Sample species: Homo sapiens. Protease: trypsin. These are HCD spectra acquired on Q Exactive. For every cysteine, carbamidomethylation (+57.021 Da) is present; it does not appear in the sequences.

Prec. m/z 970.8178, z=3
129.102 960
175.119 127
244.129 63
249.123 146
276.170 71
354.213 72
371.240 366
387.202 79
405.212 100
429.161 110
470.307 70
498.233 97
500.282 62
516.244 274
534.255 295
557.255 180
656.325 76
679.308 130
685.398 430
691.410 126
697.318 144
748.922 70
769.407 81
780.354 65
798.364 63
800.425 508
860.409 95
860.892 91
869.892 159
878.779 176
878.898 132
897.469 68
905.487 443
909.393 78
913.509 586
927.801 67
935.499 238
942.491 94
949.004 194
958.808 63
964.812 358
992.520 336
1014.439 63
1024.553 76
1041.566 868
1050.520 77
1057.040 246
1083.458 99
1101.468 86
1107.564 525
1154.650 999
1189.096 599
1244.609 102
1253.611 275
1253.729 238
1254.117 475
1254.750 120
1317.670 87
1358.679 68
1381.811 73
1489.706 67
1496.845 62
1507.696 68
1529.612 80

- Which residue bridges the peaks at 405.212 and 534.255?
  The spacing comes out at 129.043. That corresponds to glutamate (E), residue mass 129.043.

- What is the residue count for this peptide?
  It has 25 residues.

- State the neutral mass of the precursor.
  In daltons, 2909.432, from (m/z − 1.00728) × 3.

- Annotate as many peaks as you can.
  175.119 y1 +R, 371.240 y3 +PV, 470.307 y4 +V, 685.398 y6 +TN, 800.425 y7 +D, 913.509 y8 +L, 1041.566 y9 +Q, 1154.650 y10 +I, 1253.729 y11 +V, 1381.811 y12 +K, 691.410 y12^2, 1496.845 y13 +D, 748.922 y13^2, 905.487 y16^2 +PSE, 949.004 y17^2 +S, 992.520 y18^2 +S, 1057.040 y19^2 +E, 1107.564 y20^2 +T, 1189.096 y21^2 +Y, 1253.611 y22^2 +E, 1317.670 y23^2 +K, 878.779 y23^3, 927.801 y24^3 +F, 405.212 b3 +EFK, 534.255 b4 +E, 697.318 b5 +Y, 798.364 b6 +T, 1014.439 b8 +ES, 1101.468 b9 +S, 1529.612 b13, 878.898 b15^2 +KV, 354.213 y3-NH3, 1244.609 y22-H2O^2, 387.202 b3-H2O, 516.244 b4-H2O, 679.308 b5-H2O, 780.354 b6-H2O, 909.393 b7-H2O, 1083.458 b9-H2O, 869.892 b15-H2O^2, 249.123 a2, 964.812 prec-H2O^3, 244.129 internal-DK, 276.170 internal-FK, 429.161 internal-PSED, 557.255 internal-PSEDK, 656.325 internal-PSEDKV, 1254.117 y22^2 13C

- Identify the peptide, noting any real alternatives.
  EFKEYTESSPSEDKVIQLDTNVPVR, almost certain, 99%